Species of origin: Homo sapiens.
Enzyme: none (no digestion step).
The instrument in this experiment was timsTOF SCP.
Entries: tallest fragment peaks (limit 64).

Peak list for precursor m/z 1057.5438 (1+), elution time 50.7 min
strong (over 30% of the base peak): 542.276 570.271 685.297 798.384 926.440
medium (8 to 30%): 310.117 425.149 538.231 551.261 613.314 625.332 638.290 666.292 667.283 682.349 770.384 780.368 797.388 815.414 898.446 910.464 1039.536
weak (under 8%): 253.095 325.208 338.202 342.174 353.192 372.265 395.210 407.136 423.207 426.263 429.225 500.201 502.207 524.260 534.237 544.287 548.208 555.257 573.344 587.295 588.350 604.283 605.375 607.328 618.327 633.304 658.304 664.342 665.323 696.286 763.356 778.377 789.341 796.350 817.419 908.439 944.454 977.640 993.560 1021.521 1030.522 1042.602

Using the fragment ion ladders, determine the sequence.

From precursor m/z 1057.5438 and charge 1+, the neutral mass comes to 1056.537 Da.

y ions in order from the C-terminus, measured from water plus a proton (19.018):
y ion 625.332: +606.314 = unidentified residues
y ion 682.349: +57.017 = G
y ion 797.388: +115.039 = D
y ion 910.464: +113.076 = L/I
The gap from the last y ion to the whole peptide (MH+) is 147.08, which corresponds to F

b series read N-terminus first; origin at a proton (1.007):
b ion 570.271: +569.264 = unidentified residues
b ion 685.297: +115.026 = D
b ion 798.384: +113.087 = L/I
b ion 926.440: +128.056 = Q
Last b -> MH+ - H2O (whole peptide): 113.09 = L/I

Across the two ladders, b 570.271 to the complement of y 625.332: 137.05 = H

The peptide FLDGHDLQL is the match, with a theoretical mass of 1056.524 Da. These steps cannot tell L from I.

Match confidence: near certain, 99%
Explained peaks: int. HD 253.095; int. DGH 310.117; int. LDGH 423.207; int. DGHD 425.149; a5 542.276; b5 570.271; y5-H2O 607.328; y5 625.332; y6-H2O 664.342; y6-NH3 665.323; b6-H2O 667.283; y6 682.349; b6 685.297; a7 770.384; b7-H2O 780.368; y7 797.388; b7 798.384; a8 898.446; b8-H2O 908.439; y8 910.464; b8 926.440; prec-H2O 1039.536